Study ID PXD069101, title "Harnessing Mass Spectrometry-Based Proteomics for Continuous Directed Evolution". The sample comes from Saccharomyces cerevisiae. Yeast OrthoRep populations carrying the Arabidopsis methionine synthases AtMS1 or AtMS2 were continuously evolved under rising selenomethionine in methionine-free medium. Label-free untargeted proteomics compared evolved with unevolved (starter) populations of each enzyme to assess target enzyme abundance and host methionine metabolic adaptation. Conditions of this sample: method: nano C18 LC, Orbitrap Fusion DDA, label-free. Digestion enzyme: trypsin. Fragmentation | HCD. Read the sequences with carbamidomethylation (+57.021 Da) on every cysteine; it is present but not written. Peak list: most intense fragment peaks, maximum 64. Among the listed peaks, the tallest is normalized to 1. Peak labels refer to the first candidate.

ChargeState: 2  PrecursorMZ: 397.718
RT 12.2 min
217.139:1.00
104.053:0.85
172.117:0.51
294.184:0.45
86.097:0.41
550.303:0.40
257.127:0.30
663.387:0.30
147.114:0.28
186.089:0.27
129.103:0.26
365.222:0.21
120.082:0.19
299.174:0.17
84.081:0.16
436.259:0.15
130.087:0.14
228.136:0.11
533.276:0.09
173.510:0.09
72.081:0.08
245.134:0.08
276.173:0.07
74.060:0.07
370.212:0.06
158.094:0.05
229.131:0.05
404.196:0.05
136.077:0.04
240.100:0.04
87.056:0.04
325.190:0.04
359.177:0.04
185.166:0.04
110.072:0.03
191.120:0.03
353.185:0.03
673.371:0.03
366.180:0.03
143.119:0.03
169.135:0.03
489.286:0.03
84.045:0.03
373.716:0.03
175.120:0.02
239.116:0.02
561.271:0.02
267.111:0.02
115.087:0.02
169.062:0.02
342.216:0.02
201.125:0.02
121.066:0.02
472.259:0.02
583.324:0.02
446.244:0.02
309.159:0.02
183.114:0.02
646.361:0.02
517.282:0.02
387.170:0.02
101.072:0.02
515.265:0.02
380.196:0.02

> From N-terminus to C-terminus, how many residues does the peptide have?
7 residues in total.

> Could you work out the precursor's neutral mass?
793.421 Da, which is the difference m/z − 1.00728 multiplied by 2.

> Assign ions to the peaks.
147.114 y1 | 294.184 y2 | 365.222 y3 | 436.259 y4 | 550.303 y5 | 663.387 y6 | 245.134 b2 | 359.177 b3 | 129.103 y1-H2O | 130.087 y1-NH3 | 276.173 y2-H2O | 533.276 y5-NH3 | 646.361 y6-NH3 | 217.139 a2 | 158.094 int(NA-CO) | 186.089 int(NA) | 228.136 int(LN) | 257.127 int(NAA) | 299.174 int(LNA) | 370.212 int(LNAA) | 404.196 int(NAAF) | 84.081 imm. K-NH3 | 86.097 imm. L/I | 87.056 imm. N | 104.053 imm. M | 120.082 imm. F

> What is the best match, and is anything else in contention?
MLNAAFK 0.99

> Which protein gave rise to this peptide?
Protein ZPS1 (ZPS1, Q12512), residues 63 to 69.

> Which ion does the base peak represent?
m/z 217.139 = a2; the first 2 residues (ML), charge 1+, minus CO.

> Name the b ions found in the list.
b2 and b3.